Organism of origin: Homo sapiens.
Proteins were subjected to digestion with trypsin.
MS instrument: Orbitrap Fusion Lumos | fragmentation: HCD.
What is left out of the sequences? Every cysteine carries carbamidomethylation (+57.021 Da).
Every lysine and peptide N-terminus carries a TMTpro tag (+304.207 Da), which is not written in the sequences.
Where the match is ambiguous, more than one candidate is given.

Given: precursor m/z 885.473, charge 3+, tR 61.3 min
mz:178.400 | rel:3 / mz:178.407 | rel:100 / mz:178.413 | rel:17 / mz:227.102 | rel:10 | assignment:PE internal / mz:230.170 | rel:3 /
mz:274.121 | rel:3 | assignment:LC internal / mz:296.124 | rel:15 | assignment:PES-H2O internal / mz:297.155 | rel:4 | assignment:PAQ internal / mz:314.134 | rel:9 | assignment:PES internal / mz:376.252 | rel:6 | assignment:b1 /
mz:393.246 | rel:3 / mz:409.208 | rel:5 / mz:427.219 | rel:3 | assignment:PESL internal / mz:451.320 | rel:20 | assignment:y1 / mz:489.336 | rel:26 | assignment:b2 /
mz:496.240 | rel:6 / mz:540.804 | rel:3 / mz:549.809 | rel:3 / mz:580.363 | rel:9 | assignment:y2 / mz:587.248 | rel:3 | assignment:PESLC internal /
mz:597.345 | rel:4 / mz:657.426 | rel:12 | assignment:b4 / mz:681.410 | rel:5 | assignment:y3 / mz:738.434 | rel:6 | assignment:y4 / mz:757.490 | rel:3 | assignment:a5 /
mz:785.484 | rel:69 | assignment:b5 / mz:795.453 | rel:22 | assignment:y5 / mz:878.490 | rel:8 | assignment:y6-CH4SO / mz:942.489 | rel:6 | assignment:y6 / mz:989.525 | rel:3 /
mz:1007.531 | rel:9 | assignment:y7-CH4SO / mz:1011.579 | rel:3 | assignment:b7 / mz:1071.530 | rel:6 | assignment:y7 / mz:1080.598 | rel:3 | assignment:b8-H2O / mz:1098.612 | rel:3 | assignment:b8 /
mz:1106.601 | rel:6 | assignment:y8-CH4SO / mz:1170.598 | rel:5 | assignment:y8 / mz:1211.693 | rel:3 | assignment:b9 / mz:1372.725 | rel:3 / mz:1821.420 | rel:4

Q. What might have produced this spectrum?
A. ALPAQPESLCIVEM(+15.99)GGTEK
ID confidence: very strong, 99%
Not ruled out: none

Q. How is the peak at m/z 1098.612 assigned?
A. m/z: 1098.612 | Ion: b8 | Description: the first 8 residues (ALPAQPES), charge 1+

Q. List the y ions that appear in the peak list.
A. y1, y2, y3, y4, y5, y6, y7 and y8.